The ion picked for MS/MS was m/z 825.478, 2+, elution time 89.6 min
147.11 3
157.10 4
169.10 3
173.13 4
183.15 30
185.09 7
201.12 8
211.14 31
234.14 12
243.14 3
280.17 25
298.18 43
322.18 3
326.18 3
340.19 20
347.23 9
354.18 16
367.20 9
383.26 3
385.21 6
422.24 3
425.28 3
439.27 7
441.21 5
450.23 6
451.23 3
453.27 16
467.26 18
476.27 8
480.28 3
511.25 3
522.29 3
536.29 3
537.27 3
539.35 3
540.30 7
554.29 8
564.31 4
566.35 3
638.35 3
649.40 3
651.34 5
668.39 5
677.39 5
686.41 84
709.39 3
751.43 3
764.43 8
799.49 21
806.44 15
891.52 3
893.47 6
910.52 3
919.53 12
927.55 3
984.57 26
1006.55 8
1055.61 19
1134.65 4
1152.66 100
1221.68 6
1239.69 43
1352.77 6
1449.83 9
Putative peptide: ISPLSPAGQLPLEISK (confident)
PTMs: none
Chemical formula: C75H128N18O23
Matched intensity: 81%
Backbone bonds with an ion: 13 of 15
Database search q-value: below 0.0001
Source protein: Uncharacterized protein (g.30738, A0A1B6GQB2)
Location: 512-527
Fragment assignments: 147.11 -> y1, 157.10 -> internal-SP-CO, 169.10 -> internal-PA, 173.13 -> a2, 183.15 -> internal-PL-CO, 185.09 -> internal-SP, 201.12 -> b2, 211.14 -> internal-PL, 234.14 -> y2, 280.17 -> b3-H2O, 298.18 -> b3, 322.18 -> internal-PLE-H2O, 340.19 -> internal-PLE, 347.23 -> y3, 354.18 -> internal-PAGQ, 385.21 -> internal-SPLS, 453.27 -> internal-LPLE, 467.26 -> internal-PAGQL, 476.27 -> y4, 480.28 -> b5-H2O, 540.30 -> internal-PLEIS, 564.31 -> internal-PAGQLP, 668.39 -> y6-H2O, 686.41 -> y6, 799.49 -> y7, 910.52 -> y8-NH3, 927.55 -> y8, 984.57 -> y9, 1055.61 -> y10, 1134.65 -> y11-H2O, 1152.66 -> y11, 1221.68 -> y12-H2O, 1239.69 -> y12, 1352.77 -> y13, 1449.83 -> y14

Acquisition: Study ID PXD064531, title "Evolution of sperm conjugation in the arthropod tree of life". Protease: trypsin. Instrument | Orbitrap Fusion Lumos.